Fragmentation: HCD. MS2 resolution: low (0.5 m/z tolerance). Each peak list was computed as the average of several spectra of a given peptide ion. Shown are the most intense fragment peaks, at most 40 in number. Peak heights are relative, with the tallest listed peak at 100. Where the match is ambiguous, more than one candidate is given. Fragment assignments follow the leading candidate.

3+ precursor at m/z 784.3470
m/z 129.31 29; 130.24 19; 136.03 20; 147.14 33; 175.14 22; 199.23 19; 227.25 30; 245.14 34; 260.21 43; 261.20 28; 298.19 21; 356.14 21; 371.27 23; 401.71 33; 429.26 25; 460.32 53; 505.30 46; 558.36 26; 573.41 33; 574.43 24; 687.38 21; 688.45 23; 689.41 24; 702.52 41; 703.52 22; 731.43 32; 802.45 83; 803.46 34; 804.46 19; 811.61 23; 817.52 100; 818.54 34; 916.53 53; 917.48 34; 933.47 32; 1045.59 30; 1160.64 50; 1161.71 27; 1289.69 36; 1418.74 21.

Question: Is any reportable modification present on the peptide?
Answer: Yes, this peptide has oxidation on M1.

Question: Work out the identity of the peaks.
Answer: [(147.14, "y1 +K"), (260.21, "y2 +I"), (460.32, "y4 +AE"), (573.41, "y5 +I"), (702.52, "y6 +E"), (817.52, "y7 +D"), (916.53, "y8 +V"), (1045.59, "y9 +E"), (1160.64, "y10 +D"), (1289.69, "y11 +E"), (1418.74, "y12 +E"), (505.30, "b4"), (731.43, "b6 +PE"), (802.45, "b7 +A"), (401.71, "b7(2+)"), (933.47, "b8 +M"), (371.27, "y3-H2O"), (703.52, "y6 isotope"), (803.46, "b7 isotope"), (818.54, "y7 isotope"), (917.48, "y8 isotope"), (1161.71, "y10 isotope")]

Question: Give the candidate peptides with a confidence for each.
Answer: M(+15.99)KDNPEAMEEDEVDEIAEIK (very strong, 99%)

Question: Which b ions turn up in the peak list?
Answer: b4, b6, b7 and b8.